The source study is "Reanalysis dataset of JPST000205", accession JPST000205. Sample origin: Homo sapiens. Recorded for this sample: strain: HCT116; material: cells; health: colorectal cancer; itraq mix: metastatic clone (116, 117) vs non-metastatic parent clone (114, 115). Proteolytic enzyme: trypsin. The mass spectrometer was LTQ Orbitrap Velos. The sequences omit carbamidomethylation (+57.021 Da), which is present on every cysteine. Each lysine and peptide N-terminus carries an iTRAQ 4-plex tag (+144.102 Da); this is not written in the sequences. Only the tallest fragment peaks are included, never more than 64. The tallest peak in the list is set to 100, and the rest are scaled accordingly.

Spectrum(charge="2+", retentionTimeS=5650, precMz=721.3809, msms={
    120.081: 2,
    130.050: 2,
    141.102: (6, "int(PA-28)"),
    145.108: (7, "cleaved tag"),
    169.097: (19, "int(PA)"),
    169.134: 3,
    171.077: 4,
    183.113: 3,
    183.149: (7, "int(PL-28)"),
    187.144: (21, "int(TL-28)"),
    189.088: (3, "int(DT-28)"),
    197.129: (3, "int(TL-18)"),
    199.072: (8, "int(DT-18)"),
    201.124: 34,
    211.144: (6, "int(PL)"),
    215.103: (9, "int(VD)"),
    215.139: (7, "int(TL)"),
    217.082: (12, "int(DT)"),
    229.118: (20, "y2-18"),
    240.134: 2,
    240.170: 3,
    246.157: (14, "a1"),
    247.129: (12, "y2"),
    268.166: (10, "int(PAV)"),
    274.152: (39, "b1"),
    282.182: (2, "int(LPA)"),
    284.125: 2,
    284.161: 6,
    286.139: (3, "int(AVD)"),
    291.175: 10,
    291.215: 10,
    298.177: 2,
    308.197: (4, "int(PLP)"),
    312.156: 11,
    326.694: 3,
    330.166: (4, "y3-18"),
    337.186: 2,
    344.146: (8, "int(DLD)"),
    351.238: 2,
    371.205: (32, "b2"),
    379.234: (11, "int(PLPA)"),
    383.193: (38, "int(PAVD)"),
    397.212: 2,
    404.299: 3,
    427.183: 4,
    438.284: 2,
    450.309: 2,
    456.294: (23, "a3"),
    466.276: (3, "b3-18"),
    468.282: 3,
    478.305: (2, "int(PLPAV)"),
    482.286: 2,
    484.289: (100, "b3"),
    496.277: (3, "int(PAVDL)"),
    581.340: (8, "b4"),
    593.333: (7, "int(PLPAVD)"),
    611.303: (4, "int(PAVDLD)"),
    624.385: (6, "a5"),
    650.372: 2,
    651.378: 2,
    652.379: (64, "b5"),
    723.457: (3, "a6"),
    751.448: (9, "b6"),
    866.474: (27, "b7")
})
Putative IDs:
- EPLPAVDLDTLD (0.99)
Modified residues: only the fixed ones
Calculated mass: 1440.7470 Da
Mass error: +0.2 ppm
Share of listed intensity explained: 82%
Cleavages seen: 8 of 11
Source protein: Phosphatidate phosphatase LPIN3 (LPIN3, Q9BQK8)
Measured neutral mass: 1440.747 Da
Stretches of unproven order: L8-T10, L11-D12